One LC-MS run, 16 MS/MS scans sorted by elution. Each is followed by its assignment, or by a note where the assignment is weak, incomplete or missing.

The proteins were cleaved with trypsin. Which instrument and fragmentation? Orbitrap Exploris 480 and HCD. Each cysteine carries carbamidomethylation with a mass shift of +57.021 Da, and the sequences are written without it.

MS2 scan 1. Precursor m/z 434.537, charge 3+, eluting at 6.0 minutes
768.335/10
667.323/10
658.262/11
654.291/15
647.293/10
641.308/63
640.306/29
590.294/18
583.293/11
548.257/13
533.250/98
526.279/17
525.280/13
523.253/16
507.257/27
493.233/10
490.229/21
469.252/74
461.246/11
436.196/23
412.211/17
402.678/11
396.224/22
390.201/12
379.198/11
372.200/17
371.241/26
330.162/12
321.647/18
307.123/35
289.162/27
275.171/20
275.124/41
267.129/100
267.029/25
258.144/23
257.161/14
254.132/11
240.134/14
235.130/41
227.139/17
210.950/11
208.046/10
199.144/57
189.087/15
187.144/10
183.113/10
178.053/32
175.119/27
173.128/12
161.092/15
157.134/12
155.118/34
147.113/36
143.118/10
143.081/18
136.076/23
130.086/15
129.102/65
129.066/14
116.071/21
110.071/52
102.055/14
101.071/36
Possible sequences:
* STQHSEEIDQK (high)
Modifications: none | Chemical formula: C52H84N16O23 | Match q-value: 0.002 | Cleavage: one end was not made by the enzyme | Residues whose order the peaks leave open: S1-T2, H4-I8
Peak identities: 101.071 [Imm-Q], 102.055 [Imm-E], 110.071 [Imm-H], 129.102 [y1-H2O+], 130.086 [y1-NH3+], 147.113 [y1+], 161.092 [a2+], 189.087 [b2+], 257.161 [y2-H2O+], 258.144 [y2-NH3+], 275.171 [y2+], 390.201 [y3+], 436.196 [b4-H2O+], 493.233 [y8++], 548.257 [y9-H2O++]

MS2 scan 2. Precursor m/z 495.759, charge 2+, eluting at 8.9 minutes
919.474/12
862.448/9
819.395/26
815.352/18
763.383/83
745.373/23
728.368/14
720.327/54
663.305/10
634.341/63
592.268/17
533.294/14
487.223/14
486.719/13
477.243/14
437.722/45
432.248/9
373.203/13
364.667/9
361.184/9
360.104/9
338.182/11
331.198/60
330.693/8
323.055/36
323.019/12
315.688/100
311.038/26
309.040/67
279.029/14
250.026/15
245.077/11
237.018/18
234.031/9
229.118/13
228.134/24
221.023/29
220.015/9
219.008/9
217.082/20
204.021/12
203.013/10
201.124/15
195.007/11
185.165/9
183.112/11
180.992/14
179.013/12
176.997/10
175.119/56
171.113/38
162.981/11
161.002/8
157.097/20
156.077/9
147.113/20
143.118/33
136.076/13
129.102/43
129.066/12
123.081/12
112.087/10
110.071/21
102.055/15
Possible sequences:
* AVVGADGSASR with an M+1 precursor (high)
Modifications: none | Chemical formula: C39H68N14O16 | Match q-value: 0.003 | Residues whose order the peaks leave open: A1-V2, G7-S10
Peak identities: 112.087 [Imm-R-NH3], 143.118 [a2+], 171.113 [b2+], 175.119 [y1+], 477.243 [y5+], 592.268 [y6+], 663.305 [y7+], 720.327 [y8+], 819.395 [y9+]

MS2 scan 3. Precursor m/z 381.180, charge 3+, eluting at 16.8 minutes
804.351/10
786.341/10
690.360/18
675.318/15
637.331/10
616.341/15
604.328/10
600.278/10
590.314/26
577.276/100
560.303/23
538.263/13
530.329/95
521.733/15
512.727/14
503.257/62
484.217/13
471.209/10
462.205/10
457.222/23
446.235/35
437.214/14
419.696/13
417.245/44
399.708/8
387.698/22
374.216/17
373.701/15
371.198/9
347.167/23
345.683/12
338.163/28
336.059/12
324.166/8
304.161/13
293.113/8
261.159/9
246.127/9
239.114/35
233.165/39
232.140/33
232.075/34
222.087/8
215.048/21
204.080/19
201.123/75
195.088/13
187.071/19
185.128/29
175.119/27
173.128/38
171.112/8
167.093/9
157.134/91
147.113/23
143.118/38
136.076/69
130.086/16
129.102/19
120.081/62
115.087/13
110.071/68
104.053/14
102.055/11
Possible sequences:
* VTHADLHYEG (very high)
Modifications: none | Chemical formula: C50H72N14O17 | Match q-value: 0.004 | Cleavage: one end was not made by the enzyme | Residues whose order the peaks leave open: A4-L6, Y8-G10
Peak identities: 102.055 [Imm-E], 110.071 [Imm-H], 136.076 [Imm-Y], 173.128 [a2+], 187.071 [y2-H2O+], 201.123 [b2+], 387.698 [b7++], 437.214 [HADL internal], 462.205 [y8-H2O++], 471.209 [y8++], 512.727 [y9-H2O++], 521.733 [y9++], 600.278 [y5-H2O+], 637.331 [b6+], 786.341 [y7-H2O+], 804.351 [y7+]

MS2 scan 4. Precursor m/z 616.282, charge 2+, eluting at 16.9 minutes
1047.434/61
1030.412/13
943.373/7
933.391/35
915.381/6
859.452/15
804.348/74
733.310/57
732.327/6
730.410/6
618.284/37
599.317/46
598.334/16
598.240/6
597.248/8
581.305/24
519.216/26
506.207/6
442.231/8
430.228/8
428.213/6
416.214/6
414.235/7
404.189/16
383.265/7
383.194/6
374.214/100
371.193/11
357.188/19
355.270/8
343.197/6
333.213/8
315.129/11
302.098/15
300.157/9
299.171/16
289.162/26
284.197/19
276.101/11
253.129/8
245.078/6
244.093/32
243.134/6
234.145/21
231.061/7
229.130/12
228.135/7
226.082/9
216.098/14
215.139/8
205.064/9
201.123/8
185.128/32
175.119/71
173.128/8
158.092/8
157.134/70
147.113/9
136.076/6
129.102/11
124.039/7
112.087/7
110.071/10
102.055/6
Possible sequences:
* ALNEADVDN(+0.98)NR (moderate)
* ALNEADVDNN(+0.98)R (very low)
These differ only in where the modification sits.
Peak identities, assuming the first: 102.055 [Imm-E], 112.087 [Imm-R-NH3], 157.134 [a2+], 158.092 [y1-NH3+], 175.119 [y1+], 185.128 [b2+], 216.098 [NE-CO internal], 226.082 [NE-H2O internal], 228.135 [LN internal], 231.061 [DN(+0.98) internal], 244.093 [NE internal], 289.162 [y2+], 299.171 [b3+], 315.129 [NEA internal], 404.189 [y3+], 428.213 [b4+], 519.216 [y4+], 597.248 [b6-NH3+], 618.284 [y5+], 733.310 [y6+], 804.348 [y7+], 915.381 [y8-H2O+], 933.391 [y8+], 1030.412 [y9-NH3+], 1047.434 [y9+]

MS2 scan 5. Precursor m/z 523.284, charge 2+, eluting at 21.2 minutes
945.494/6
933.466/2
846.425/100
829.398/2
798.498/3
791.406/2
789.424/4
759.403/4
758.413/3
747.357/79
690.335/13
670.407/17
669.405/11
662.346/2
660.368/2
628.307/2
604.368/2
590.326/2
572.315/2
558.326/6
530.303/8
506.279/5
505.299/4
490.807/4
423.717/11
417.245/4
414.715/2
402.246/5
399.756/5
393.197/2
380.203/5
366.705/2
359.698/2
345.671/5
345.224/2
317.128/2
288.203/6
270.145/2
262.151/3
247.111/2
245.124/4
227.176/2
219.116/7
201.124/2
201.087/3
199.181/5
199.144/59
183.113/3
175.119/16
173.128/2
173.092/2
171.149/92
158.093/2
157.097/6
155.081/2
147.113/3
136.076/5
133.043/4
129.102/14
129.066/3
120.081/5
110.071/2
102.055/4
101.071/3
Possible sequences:
* VVVGCQNLR with an M+1 precursor (very high)
Modifications: only the fixed ones | Chemical formula: C43H77N15O13S | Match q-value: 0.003 | Residues whose order the peaks leave open: none
Peak identities: 101.071 [Imm-Q], 129.102 [VG-CO internal], 133.043 [Imm-C(cam)], 157.097 [VG internal], 158.093 [y1-NH3+], 171.149 [a2+], 175.119 [y1+], 199.144 [b2+], 288.203 [y2+], 317.128 [VGC internal], 345.671 [y5++], 402.246 [y3+], 423.717 [y7++], 530.303 [y4+], 690.335 [y5+], 747.357 [y6+], 829.398 [y7-NH3+], 846.425 [y7+], 945.494 [y8+]

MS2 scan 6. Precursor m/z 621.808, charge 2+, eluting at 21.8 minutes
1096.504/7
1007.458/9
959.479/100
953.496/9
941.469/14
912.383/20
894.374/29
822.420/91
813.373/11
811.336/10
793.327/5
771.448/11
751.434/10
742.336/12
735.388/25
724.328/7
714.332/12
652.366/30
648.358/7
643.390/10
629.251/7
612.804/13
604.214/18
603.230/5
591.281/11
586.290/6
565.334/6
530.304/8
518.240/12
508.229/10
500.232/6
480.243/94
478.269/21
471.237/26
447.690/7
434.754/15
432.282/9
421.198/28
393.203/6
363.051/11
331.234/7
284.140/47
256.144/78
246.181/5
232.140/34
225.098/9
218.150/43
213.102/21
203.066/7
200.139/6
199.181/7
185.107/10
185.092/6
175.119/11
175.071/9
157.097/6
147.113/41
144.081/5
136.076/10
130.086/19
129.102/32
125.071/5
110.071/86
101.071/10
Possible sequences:
* (+26.02)-AWHSSSETIAK (moderate)
Peak identities: 110.071 [Imm-H], 129.102 [y1-H2O+], 130.086 [y1-NH3+], 147.113 [y1+], 175.071 [SS internal], 200.139 [y2-H2O+], 218.150 [y2+], 225.098 [HS internal], 256.144 [a2+], 284.140 [b2+], 331.234 [y3+], 393.203 [a3+], 421.198 [b3+], 432.282 [y4+], 447.690 [b8-H2O++], 471.237 [y9-H2O++], 480.243 [y9++], 508.229 [b4+], 612.804 [precursor-H2O++], 648.358 [y6+], 735.388 [y7+], 793.327 [b7-H2O+], 811.336 [b7+], 822.420 [y8+], 894.374 [b8-H2O+], 912.383 [b8+], 941.469 [y9-H2O+], 959.479 [y9+], 1007.458 [b9-H2O+], 1096.504 [b10+]

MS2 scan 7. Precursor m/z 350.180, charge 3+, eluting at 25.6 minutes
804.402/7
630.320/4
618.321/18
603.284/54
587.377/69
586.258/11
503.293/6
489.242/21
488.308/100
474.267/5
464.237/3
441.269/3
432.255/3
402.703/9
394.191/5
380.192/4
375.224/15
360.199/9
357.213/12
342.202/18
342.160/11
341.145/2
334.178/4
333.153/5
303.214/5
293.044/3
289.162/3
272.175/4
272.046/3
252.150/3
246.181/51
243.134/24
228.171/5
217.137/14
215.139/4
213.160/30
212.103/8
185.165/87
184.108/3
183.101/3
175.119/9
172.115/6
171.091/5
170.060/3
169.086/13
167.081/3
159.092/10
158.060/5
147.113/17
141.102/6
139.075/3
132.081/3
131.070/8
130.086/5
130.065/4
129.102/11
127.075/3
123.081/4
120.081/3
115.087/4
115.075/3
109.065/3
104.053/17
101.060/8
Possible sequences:
* MIWDAEKR (high)
Modifications: none | Chemical formula: C46H73N13O13S | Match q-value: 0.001 | Cleavage: one end was not made by the enzyme | Residues whose order the peaks leave open: M1-I2
Peak identities: 104.053 [Imm-M], 159.092 [Imm-W], 175.119 [y1+], 217.137 [a2+], 252.150 [y4++], 303.214 [y2+], 394.191 [y6-NH3++], 402.703 [y6++], 432.255 [y3+], 503.293 [y4+], 618.321 [y5+], 804.402 [y6+]

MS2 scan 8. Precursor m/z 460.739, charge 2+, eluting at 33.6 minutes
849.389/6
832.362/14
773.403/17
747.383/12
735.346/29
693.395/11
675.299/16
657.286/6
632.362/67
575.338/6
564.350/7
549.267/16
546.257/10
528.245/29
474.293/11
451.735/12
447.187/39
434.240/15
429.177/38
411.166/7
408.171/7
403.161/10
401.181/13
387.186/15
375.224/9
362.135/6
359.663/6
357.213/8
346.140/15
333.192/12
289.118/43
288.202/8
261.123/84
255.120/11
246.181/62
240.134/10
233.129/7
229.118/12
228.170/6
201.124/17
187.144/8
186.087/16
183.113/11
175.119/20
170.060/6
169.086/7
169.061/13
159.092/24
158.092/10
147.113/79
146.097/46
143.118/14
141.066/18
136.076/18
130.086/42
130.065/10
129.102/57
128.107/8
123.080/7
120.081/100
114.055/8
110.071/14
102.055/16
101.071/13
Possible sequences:
* (+26.02)-FDGTVEVK (high)
Modifications: an acetaldehyde adduct on the N-terminus | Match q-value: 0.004 | Residues whose order the peaks leave open: none
Peak identities: 102.055 [Imm-E], 120.081 [Imm-F], 129.102 [y1-H2O+], 130.086 [y1-NH3+], 146.097 [a1+], 147.113 [y1+], 183.113 [TV-H2O internal], 201.124 [TV internal], 228.170 [y2-H2O+], 229.118 [VE internal], 246.181 [y2+], 261.123 [a2+], 289.118 [b2+], 346.140 [b3+], 357.213 [y3-H2O+], 375.224 [y3+], 387.186 [GTVE internal], 429.177 [b4-H2O+], 447.187 [b4+], 451.735 [precursor-H2O++], 474.293 [y4+], 528.245 [b5-H2O+], 546.257 [b5+], 575.338 [y5+], 632.362 [y6+], 657.286 [b6-H2O+], 675.299 [b6+], 747.383 [y7+]

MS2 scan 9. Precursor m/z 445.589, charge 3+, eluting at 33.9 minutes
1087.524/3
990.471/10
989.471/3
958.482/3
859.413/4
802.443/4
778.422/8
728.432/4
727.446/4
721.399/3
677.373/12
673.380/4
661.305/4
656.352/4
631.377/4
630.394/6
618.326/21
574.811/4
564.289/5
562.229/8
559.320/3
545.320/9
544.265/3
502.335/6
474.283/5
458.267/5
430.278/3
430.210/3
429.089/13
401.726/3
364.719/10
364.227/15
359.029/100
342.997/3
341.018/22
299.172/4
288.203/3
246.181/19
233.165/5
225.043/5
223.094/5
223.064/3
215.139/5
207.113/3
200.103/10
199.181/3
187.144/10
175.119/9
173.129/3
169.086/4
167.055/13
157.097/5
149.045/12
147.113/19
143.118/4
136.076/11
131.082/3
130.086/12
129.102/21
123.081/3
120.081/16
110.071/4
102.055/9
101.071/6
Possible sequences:
* GTFIIDKEGVVR with an M+1 precursor (moderate)
Peak identities: 102.055 [Imm-E], 120.081 [Imm-F], 131.082 [a2+], 175.119 [y1+], 401.726 [y7++], 430.278 [y4+], 458.267 [y8++], 559.320 [y5+], 802.443 [y7+]

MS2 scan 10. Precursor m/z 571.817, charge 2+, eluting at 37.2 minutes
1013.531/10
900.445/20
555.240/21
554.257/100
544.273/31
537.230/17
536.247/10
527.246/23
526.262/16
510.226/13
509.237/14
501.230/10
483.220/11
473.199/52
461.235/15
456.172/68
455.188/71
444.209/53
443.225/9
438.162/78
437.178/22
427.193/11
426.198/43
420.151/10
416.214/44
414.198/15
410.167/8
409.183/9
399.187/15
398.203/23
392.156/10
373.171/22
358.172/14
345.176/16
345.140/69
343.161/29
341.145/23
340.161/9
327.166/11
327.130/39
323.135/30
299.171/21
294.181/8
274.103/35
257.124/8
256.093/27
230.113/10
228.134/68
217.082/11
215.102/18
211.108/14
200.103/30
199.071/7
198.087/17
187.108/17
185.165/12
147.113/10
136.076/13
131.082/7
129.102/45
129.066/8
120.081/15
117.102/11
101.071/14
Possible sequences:
* KLSGFDTVFK with an M+1 precursor (low)
Peak identities: 120.081 [Imm-F], 129.102 [y1-H2O+], 147.113 [y1+], 294.181 [y2+], 398.203 [y7-H2O++], 416.214 [b8-NH3++], 900.445 [y8+], 1013.531 [y9+]

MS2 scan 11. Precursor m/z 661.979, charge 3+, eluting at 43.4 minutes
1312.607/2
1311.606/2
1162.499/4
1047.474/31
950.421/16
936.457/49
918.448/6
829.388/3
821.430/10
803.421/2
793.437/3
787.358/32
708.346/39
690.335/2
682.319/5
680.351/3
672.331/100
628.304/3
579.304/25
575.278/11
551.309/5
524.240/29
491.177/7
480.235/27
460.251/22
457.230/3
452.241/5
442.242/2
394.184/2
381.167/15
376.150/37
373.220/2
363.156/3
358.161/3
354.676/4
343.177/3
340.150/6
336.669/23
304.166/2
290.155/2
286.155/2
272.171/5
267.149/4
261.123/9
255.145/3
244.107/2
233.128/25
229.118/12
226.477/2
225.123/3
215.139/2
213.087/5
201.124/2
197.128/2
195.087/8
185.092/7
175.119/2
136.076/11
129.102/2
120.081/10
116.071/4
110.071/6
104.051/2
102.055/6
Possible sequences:
* HGWVVELDPYDPDSTPR with an M+1 precursor (very high)
Modifications: none | Chemical formula: C89H127N23O29 | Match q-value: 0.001 | Residues whose order the peaks leave open: H1-G2
Peak identities: 102.055 [Imm-E], 110.071 [Imm-H], 136.076 [Imm-Y], 175.119 [y1+], 185.092 [DP-CO internal], 195.087 [b2+], 201.124 [VE-CO internal], 213.087 [DP internal], 229.118 [VE internal], 233.128 [PY-CO internal], 244.107 [GW internal], 255.145 [y2-NH3+], 261.123 [PY internal], 272.171 [y2+], 286.155 [WV internal], 290.155 [b5++], 336.669 [y6++], 340.150 [ELD-H2O internal], 343.177 [GWV internal], 354.676 [b6++], 358.161 [ELD internal], 363.156 [b3-H2O+], 373.220 [y3+], 376.150 [DPY internal], 381.167 [b3+], 394.184 [y7++], 442.242 [y4-H2O+], 452.241 [a4+], 457.230 [VELD internal], 460.251 [y4+], 480.235 [b4+], 491.177 [DPYD internal], 524.240 [y9++], 551.309 [a5+], 575.278 [y5+], 579.304 [b5+], 672.331 [y6+], 680.351 [a6+], 690.335 [b6-H2O+], 708.346 [b6+], 787.358 [y7+], 793.437 [a7+], 803.421 [b7-H2O+], 821.430 [b7+], 918.448 [b8-H2O+], 936.457 [b8+], 950.421 [y8+], 1047.474 [y9+], 1162.499 [y10+], 1311.606 [b11+], 1312.607 [b11+ iso1]

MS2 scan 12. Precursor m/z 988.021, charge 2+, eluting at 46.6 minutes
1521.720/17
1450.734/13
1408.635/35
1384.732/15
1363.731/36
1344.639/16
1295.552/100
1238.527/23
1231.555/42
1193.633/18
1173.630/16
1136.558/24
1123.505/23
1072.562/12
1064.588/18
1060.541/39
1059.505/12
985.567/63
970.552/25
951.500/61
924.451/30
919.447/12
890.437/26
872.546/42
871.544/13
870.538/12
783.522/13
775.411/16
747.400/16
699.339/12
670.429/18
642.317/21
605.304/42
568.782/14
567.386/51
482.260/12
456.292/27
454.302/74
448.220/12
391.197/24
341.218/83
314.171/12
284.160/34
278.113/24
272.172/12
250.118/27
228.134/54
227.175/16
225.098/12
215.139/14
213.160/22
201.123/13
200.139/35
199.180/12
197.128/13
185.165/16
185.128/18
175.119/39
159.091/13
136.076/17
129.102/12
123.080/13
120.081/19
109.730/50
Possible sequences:
* NIILLIGDGM(+15.99)GDSEITAAR (high)
Modifications: oxidation on M10 | Chemical formula: C83H143N23O30S | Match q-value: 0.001 | Residues whose order the peaks leave open: N1-I2, G9-M10, G11-D12, S13-A18
Peak identities: 175.119 [y1+], 200.139 [a2+], 228.134 [b2+], 341.218 [b3+], 454.302 [b4+], 567.386 [b5+], 747.400 [y7+], 919.447 [y9+], 1059.505 [y11-CH4SO+], 1123.505 [y11+], 1231.555 [y13-CH4SO+], 1238.527 [y12+], 1295.552 [y13+], 1344.639 [y14-CH4SO+], 1408.635 [y14+], 1521.720 [y15+]

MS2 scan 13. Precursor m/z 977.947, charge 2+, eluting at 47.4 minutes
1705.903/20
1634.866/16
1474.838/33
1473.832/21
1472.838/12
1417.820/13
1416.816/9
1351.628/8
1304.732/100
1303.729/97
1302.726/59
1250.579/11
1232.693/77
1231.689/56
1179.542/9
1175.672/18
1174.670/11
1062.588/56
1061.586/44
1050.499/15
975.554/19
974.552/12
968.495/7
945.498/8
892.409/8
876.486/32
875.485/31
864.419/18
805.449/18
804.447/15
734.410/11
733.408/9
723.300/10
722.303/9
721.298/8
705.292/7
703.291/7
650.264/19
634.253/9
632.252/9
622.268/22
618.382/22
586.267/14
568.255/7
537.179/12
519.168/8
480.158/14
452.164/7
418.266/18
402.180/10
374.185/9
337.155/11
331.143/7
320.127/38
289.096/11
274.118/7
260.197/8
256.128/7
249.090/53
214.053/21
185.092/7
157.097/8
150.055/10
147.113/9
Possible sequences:
* WSISETAEWGDYVTGPR with an M+1 precursor (moderate)
Peak identities: 274.118 [b2+], 864.419 [y8+], 1050.499 [y9+], 1179.542 [y10+], 1250.579 [y11+], 1351.628 [y12+]

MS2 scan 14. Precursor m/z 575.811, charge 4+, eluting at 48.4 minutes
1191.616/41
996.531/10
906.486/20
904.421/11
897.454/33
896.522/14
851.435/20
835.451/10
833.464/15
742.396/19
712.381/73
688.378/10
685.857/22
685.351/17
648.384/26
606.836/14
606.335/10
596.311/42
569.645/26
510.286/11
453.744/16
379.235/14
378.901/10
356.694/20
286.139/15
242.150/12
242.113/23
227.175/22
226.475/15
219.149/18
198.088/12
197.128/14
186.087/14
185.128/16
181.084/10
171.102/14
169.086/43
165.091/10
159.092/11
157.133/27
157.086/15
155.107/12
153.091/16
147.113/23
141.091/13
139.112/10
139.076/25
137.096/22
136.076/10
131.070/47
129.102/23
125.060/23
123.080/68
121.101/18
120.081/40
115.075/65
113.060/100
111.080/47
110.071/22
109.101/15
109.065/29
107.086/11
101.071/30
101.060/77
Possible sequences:
* (+26.02)-TNVPHIFAIGDIVGQPM(+15.99)LAHK (moderate)
Peak identities: 101.071 [Imm-Q], 110.071 [Imm-H], 120.081 [Imm-F], 129.102 [y1-H2O+], 147.113 [y1+], 242.113 [b2+], 242.150 [AIG internal], 286.139 [IGD internal], 356.694 [y6++], 453.744 [b8++], 510.286 [b9++], 596.311 [b11++], 648.384 [y6-CH4SO+], 688.378 [b6+], 712.381 [y6+], 833.464 [y8-CH4SO+], 835.451 [b7+], 897.454 [y8+], 906.486 [b8+], 996.531 [y9+], 1191.616 [b11+]

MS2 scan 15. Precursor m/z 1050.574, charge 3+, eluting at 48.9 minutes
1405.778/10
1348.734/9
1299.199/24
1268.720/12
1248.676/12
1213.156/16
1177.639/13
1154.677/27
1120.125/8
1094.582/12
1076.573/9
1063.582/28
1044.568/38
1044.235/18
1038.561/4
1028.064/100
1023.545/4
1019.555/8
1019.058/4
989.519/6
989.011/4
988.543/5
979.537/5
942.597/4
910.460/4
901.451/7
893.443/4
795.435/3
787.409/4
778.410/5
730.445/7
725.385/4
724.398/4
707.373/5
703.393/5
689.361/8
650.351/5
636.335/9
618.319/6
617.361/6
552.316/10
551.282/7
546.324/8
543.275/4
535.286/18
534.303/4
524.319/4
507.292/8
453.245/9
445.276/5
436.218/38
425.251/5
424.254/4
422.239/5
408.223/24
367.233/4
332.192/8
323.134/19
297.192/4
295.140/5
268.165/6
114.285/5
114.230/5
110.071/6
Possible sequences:
* QGPGLVTAADIAPPAGVEVHNPDLVLATLNAK with an M+1 precursor (very high)
Modifications: none | Chemical formula: C140H230N38O44 | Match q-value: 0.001 | Residues whose order the peaks leave open: Q1-G2, P3-L5, P14-V19, P22-D23, L24-V25, N30-K32
Peak identities: 110.071 [Imm-H], 268.165 [PGL internal], 323.134 [b4-NH3+], 332.192 [y3+], 367.233 [PGLV internal], 422.239 [PPAGV internal], 425.251 [a5+], 436.218 [b5-NH3+], 445.276 [y4+], 453.245 [b5+], 524.319 [a6+], 534.303 [b6-H2O+], 535.286 [b6-NH3+], 546.324 [y5+], 551.282 [PPAGVE internal], 552.316 [b6+], 617.361 [y6+], 636.335 [b7-NH3+], 703.393 [y13++], 707.373 [b8-NH3+], 724.398 [b8+], 730.445 [y7+], 778.410 [b9-NH3+], 795.435 [b9+], 893.443 [b10-NH3+], 910.460 [b10+], 942.597 [y9+], 979.537 [y19++], 988.543 [y30+++], 989.011 [b21-H2O++], 989.519 [b21-H2O++ iso1], 1019.058 [y20-H2O++], 1019.555 [y20-NH3++], 1023.545 [b11+], 1028.064 [y20++], 1044.235 [precursor-H2O+++], 1044.568 [precursor-NH3+++], 1063.582 [y21++], 1076.573 [b12-H2O+], 1094.582 [b12+], 1120.125 [y22++], 1154.677 [y11+], 1177.639 [y23++], 1213.156 [y24++], 1248.676 [y25++], 1268.720 [y12+], 1299.199 [y26++], 1348.734 [y27++], 1405.778 [y13+]

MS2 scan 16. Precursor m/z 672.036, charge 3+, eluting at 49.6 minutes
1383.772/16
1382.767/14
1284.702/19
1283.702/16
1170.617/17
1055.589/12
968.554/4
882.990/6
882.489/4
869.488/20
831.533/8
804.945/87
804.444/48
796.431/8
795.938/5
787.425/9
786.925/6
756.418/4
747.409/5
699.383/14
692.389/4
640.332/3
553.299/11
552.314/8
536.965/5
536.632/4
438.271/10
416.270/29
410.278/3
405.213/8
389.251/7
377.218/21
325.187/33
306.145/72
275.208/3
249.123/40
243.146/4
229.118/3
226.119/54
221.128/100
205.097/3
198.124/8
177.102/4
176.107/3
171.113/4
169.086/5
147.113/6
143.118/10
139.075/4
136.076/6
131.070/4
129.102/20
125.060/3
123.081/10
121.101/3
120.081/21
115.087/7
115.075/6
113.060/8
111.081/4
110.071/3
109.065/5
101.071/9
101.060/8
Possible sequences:
* TFGVPQVIDSVGIFYNKK with an M+2 precursor (very high)
Modifications: none | Chemical formula: C95H146N22O26 | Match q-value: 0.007 | Residues whose order the peaks leave open: T1-F2, P5-Q6, G12-I13
Peak identities: 101.071 [Imm-Q], 120.081 [Imm-F], 129.102 [y1-H2O+], 136.076 [Imm-Y], 143.118 [GI-CO internal], 147.113 [y1+], 171.113 [GI internal], 177.102 [FG-CO internal], 198.124 [PQ-CO internal], 205.097 [FG internal], 221.128 [a2+], 226.119 [PQ internal], 229.118 [ID internal], 243.146 [NK internal], 249.123 [b2+], 275.208 [y2+], 306.145 [b3+], 325.187 [VPQ internal], 377.218 [a4+], 389.251 [y3+], 405.213 [b4+], 438.271 [PQVI internal], 552.314 [y4+], 553.299 [PQVID internal], 640.332 [PQVIDS internal], 699.383 [y5+], 747.409 [y13-NH3++], 804.444 [y14++], 804.945 [y14++ iso1], 869.488 [y7+], 882.489 [y16++], 882.990 [y16++ iso1], 968.554 [y8+], 1055.589 [y9+], 1170.617 [y10+], 1283.702 [y11+], 1284.702 [y11+ iso1], 1382.767 [y12+], 1383.772 [y12+ iso1]